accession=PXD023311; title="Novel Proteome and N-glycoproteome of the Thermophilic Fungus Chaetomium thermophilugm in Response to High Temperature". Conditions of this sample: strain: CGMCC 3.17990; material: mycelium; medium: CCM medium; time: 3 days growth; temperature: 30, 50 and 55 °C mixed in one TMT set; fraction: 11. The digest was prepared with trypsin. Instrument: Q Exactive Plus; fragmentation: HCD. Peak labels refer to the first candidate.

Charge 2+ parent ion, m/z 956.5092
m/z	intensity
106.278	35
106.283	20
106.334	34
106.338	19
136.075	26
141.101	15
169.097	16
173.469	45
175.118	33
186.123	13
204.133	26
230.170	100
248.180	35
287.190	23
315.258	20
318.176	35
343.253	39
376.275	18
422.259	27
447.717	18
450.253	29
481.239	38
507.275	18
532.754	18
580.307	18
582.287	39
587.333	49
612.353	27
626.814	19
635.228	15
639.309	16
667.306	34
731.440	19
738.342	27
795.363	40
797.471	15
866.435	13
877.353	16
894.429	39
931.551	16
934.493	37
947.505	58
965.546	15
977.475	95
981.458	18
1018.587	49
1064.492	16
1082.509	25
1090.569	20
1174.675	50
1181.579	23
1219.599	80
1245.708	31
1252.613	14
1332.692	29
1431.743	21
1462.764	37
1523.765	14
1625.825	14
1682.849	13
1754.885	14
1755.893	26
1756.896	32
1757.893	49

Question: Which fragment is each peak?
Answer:
y1+ +R	175.118
y7+	731.440
y9+ +TV	931.551
y10+ +S	1018.587
y12+ +GV	1174.675
y13+ +A	1245.708
y15+ +GC[Carbamidomethyl]	1462.764
y16+ +Y	1625.825
b1+ +[TMT6plex]-G	287.190
b2+ +Y	450.253
b3+ +G	507.275
b4+ +C[Carbamidomethyl]	667.306
b5+ +A	738.342
b6+ +G	795.363
b7+ +V	894.429
b8+ +S	981.458
b9+ +T	1082.509
b10+ +V	1181.579
b11+ +A	1252.613
b14+ +SAL	1523.765
b9-H2O+	1064.492
a2+	422.259
a4+	639.309
a7+	866.435
parent-H2O++	947.505
Imm-Y	136.075
whole tag	230.170

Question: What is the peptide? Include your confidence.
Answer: [TMT6plex]-GYGC[Carbamidomethyl]AGVSTVASALITR
Posterior probability: 0.99

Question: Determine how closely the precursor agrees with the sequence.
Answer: The m/z should be 956.5116 in theory, so the error is -2.5 ppm.

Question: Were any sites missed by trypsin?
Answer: Zero.

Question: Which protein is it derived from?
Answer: glutaryl-CoA dehydrogenase (ETF) (CTHT_0016680, G0S2B8, Chaetomium thermophilum), residues 99 to 115.